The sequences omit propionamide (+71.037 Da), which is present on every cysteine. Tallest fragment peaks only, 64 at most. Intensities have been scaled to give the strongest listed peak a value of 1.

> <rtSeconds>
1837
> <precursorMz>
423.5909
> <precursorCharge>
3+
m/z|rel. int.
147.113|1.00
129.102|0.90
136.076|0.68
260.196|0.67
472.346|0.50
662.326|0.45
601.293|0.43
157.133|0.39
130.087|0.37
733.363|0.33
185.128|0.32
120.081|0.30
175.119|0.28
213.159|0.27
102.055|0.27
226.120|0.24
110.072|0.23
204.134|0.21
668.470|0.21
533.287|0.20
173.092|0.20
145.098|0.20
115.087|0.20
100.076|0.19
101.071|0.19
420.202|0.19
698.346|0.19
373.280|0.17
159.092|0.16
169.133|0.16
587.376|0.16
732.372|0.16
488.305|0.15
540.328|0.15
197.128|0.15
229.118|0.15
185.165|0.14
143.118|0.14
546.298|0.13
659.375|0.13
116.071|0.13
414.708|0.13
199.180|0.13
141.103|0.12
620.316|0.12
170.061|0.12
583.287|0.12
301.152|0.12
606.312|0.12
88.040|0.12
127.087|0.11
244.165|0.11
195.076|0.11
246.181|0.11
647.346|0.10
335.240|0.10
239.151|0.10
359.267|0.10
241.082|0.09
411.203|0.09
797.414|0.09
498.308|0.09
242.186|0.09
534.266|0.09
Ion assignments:
147.113  y1
260.196  y2
373.280  y3
472.346  y4
668.470  y6
173.092  b2
301.152  b3
601.293  b6
698.346  b7
797.414  b8
129.102  y1-H2O
130.087  y1-NH3
242.186  y2-H2O
540.328  y10-NH3²⁺
583.287  b6-H2O
145.098  a2
88.040  immonium D
101.071  immonium Q
Interpretation: ATQKGDPVVILK (confidence 0.99)
PTMs: none
Formula: C57H101N15O17
Calculated mass: 1267.7500 Da
Mass error: +0.7 ppm
Explained intensity: 40%
Bonds covered: 8 of 11
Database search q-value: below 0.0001

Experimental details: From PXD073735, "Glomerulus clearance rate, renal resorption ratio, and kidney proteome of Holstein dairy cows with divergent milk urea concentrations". The sample originates from Bos taurus. Sample conditions: strain: German Holstein; material: kidney cortex and medulla; medium: total mixed ration, 15% crude protein. Proteolytic enzyme: trypsin. MS instrument: Q Exactive HF.